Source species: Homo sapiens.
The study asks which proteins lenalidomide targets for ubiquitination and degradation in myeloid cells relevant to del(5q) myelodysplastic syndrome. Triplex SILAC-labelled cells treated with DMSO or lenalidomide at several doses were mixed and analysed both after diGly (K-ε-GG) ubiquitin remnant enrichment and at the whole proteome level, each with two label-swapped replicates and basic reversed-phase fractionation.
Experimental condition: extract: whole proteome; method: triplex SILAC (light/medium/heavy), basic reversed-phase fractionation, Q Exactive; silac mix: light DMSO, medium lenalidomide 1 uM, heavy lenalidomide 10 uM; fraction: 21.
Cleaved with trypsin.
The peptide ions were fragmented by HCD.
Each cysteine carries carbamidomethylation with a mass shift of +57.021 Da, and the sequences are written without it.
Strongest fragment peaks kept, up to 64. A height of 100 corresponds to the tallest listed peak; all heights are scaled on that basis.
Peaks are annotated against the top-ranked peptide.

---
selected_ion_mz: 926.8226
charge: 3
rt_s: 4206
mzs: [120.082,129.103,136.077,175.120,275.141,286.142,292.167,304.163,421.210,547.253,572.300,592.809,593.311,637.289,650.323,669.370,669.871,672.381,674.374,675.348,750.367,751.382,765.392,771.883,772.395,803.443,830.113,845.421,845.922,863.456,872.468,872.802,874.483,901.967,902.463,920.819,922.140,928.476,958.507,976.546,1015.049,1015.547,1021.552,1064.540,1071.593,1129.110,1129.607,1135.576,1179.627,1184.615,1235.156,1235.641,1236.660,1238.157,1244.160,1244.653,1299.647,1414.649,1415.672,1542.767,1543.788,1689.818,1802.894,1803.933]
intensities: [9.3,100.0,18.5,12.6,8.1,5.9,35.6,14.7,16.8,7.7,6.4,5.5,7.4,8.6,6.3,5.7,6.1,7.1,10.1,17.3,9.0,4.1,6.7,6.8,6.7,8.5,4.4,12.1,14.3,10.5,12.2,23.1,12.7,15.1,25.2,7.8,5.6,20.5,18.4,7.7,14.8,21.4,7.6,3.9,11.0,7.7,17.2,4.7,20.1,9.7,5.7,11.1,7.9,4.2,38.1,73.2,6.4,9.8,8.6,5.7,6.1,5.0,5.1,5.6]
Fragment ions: y1 at 175.12, y2 at 304.16, y4 at 547.25, y5 at 675.35, y6 at 803.44, y7 at 874.48, y8 at 1021.55, y9 at 1184.62, y9 2+ at 592.81, y10 at 1299.65, y10 2+ at 650.32, y11 at 1414.65, y12 at 1542.77, y12 2+ at 771.88, y13 at 1689.82, y13 2+ at 845.42, y14 at 1802.89, y14 2+ at 901.97, y15 2+ at 958.51, y16 2+ at 1015.05, y17 2+ at 1071.59, y18 2+ at 1129.11, y19 2+ at 1179.63, y20 2+ at 1244.16, y21 3+ at 872.47, b2 at 292.17, b3 at 421.21, b5 at 637.29, b6 at 750.37, b7 at 863.46, b8 at 976.55, b20 2+ at 1238.16, y20-H2O 2+ at 1235.16, y20-NH3 2+ at 1235.64, b2-NH3 at 275.14, prec-H2O 3+ at 920.82, immonium F at 120.08, immonium Y at 136.08, y9 2+ isotope at 593.31, y13 2+ isotope at 845.92, y21 3+ isotope at 872.80, y14 2+ isotope at 902.46, y16 2+ isotope at 1015.55, y18 2+ isotope at 1129.61, y20 2+ isotope at 1244.65
Ranked matches:
* YKETDLLILFKDDYFAKKNEER [near certain, 99%]
Elemental formula: C128H196N30O39; Error: +6.6 ppm; Cleavages seen: 20 of 21; Protein match: Lupus La protein (SSB, P05455); Residues: 175-196